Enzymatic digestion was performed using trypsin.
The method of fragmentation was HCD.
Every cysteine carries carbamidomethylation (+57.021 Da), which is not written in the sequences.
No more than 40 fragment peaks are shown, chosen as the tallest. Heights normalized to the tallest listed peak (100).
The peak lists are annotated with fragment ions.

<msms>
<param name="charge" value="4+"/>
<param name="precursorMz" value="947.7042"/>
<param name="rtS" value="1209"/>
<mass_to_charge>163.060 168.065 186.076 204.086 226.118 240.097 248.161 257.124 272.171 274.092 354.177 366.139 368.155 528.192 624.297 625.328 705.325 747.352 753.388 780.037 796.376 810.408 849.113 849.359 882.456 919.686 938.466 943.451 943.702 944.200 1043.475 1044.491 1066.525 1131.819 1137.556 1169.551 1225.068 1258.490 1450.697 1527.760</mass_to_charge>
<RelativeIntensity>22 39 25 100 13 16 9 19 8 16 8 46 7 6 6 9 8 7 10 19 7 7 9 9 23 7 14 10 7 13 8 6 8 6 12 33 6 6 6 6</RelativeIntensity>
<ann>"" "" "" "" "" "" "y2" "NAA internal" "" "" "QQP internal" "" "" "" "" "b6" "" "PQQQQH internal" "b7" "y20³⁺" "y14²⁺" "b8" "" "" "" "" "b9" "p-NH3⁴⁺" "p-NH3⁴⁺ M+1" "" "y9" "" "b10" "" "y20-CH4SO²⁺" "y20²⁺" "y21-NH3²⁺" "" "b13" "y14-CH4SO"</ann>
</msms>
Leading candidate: IPQGTQQGQQQQQPQQQQHPSQHVM(+15.99)QYTNAATK
Est. probability: 90%
Other possibilities: none found
Mods: oxidation on M25
Chemical formula: C157H247N53O55S
Monoisotopic mass: 3786.7881 Da
Precursor mass error: -0.1 ppm
Explained intensity: 34%
Bond coverage: 9 of 32